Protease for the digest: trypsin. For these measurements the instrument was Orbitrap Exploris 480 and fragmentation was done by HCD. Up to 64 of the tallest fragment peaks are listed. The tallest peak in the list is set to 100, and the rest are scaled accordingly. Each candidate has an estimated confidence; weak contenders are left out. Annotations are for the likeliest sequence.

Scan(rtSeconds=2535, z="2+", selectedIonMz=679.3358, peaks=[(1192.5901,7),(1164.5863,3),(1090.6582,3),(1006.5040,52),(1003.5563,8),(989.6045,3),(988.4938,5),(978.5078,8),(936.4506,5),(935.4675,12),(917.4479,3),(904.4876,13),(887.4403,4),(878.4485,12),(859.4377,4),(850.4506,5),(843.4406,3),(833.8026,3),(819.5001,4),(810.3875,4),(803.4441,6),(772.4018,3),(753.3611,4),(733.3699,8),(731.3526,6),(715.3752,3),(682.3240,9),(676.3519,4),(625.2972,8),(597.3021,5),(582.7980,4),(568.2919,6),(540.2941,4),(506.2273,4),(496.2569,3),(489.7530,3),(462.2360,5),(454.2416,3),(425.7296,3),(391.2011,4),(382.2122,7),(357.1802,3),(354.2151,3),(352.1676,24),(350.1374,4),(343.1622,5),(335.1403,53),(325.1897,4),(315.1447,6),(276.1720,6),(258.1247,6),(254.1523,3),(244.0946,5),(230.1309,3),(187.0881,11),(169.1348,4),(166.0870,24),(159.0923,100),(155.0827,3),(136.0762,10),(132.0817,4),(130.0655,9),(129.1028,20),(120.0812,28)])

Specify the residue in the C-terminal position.
Residue: phenylalanine (F).

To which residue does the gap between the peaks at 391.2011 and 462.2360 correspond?
A residue mass of 71.0371, that of alanine (A), matches the observed gap of 71.0349.

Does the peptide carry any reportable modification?
Modifications to report: none.

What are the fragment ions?
166.0870 y1 +F, 352.1676 y2 +W, 676.3519 y6, 733.3699 y7 +G, 276.1720 b2 +FK, 391.2011 b3 +D, 462.2360 b4 +A, 625.2972 b5 +Y, 682.3240 b6 +G, 878.4485 b8 +PV, 935.4675 b9 +G, 1006.5040 b10 +A, 1192.5901 b11 +W, 917.4479 b9-H2O, 988.4938 b10-H2O, 597.3021 a5, 850.4506 a8, 978.5078 a10, 1164.5863 a11, 155.0827 internal GP, 230.1309 internal AW-CO, 254.1523 internal GPV, 258.1247 internal AW, 315.1447 internal GAW, 325.1897 internal PVGA, 350.1374 internal DAY, 120.0812 F immonium, 136.0762 Y immonium, 159.0923 W immonium

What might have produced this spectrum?
FKDAYGPVGAWF (very strong)

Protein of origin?
Adenylyl-sulfate reductase subunit alpha (aprA, A0A6N7ITY8, Desulfofundulus thermobenzoicus), residues 252 to 263; it is shared, with other genes numbering 2.

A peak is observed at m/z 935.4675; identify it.
The signal at m/z 935.4675 corresponds to b9, namely the first 9 residues (FKDAYGPVG), charge 1+.

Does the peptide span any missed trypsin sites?
1 skipped, after K2.

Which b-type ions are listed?
b2, b3, b4, b5, b6, b8, b9, b10 and b11.